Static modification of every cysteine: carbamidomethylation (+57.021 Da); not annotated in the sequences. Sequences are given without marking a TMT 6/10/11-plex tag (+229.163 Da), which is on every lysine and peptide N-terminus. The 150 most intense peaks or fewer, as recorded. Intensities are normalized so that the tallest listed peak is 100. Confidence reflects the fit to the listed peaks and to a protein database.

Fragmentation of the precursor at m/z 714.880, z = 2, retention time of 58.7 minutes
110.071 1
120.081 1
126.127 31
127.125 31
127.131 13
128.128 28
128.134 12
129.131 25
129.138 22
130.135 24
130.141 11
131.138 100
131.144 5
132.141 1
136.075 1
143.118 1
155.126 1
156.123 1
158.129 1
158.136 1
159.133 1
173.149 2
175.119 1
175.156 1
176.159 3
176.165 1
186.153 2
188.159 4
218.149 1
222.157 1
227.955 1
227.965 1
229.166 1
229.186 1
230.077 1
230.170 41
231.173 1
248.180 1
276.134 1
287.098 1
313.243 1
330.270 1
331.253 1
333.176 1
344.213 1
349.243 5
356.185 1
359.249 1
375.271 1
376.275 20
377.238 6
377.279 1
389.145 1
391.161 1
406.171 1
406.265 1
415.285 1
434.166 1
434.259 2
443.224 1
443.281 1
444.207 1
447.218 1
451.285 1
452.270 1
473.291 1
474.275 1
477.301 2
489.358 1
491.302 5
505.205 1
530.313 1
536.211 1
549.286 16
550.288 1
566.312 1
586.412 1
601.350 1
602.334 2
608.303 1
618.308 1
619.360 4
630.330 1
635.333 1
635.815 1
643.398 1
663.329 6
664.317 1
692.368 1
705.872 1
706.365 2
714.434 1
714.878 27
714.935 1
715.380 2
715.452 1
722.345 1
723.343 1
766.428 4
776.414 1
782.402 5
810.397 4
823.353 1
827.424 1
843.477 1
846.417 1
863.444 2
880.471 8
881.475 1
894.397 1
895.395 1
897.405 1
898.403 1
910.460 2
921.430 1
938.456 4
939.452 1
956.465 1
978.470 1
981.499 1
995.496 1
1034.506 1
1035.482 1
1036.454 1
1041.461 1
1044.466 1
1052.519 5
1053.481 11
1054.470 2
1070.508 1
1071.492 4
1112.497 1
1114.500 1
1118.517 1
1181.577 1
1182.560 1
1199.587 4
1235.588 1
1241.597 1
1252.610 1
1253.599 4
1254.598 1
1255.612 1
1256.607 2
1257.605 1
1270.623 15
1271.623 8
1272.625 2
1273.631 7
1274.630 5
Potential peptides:
1) FGDNFQDK (99%)
Mods: only the fixed ones
Calculated monoisotopic mass: 1427.7451 Da
Explained intensity: 82%
Cleavages seen: 7 of 7
From protein: LD23647p (Dmel\CG5787, Q9VK59)
Residues: 122-129
Order taken from the database: none
Ions assigned:
| m/z | ion |
|---|---|
| 120.081 | immonium F |
| 126.127 | reporter |
| 127.125 | reporter |
| 127.131 | reporter |
| 128.128 | reporter |
| 128.134 | reporter |
| 129.131 | reporter |
| 129.138 | reporter |
| 130.135 | reporter |
| 130.141 | reporter |
| 131.138 | reporter |
| 131.144 | reporter |
| 132.141 | reporter isotope |
| 230.077 | int DN |
| 230.170 | tag ion |
| 231.173 | tag ion isotope |
| 276.134 | int FQ |
| 287.098 | int GDN |
| 349.243 | a1 |
| 359.249 | y1-NH3 |
| 376.275 | y1 |
| 377.238 | b1 |
| 377.279 | y1 isotope |
| 391.161 | int FQD |
| 406.265 | a2 |
| 434.166 | int GDNF |
| 434.259 | b2 |
| 473.291 | y2-H2O |
| 474.275 | y2-NH3 |
| 491.302 | y2 |
| 505.205 | int DNFQ |
| 549.286 | b3 |
| 550.288 | b3 isotope |
| 601.350 | y3-H2O |
| 602.334 | y3-NH3 |
| 619.360 | y3 |
| 635.333 | a4 |
| 663.329 | b4 |
| 705.872 | precursor-H2O 2+ |
| 706.365 | precursor-NH3 2+ |
| 714.878 | precursor 2+ |
| 715.380 | precursor 2+ isotope |
| 766.428 | y4 |
| 782.402 | a5 |
| 810.397 | b5 |
| 863.444 | y5-NH3 |
| 880.471 | y5 |
| 881.475 | y5 isotope |
| 910.460 | a6 |
| 921.430 | b6-NH3 |
| 938.456 | b6 |
| 939.452 | b6 isotope |
| 978.470 | y6-NH3 |
| 995.496 | y6 |
| 1034.506 | y7-H2O |
| 1036.454 | b7-NH3 |
| 1052.519 | y7 |
| 1053.481 | b7 |

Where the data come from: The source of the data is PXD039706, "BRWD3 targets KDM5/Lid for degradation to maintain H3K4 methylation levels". The sample is from Drosophila melanogaster. Conditions of this sample: material: embryos; time: 18-24 h after egg laying; extract: anti-HA immunoprecipitation; mixed conditions: BRWD3-HA IP and Oregon-R control IP, 3 replicates each. Enzymatic digestion was performed using trypsin. Peptides were fragmented with HCD and the spectra were recorded on Orbitrap Fusion.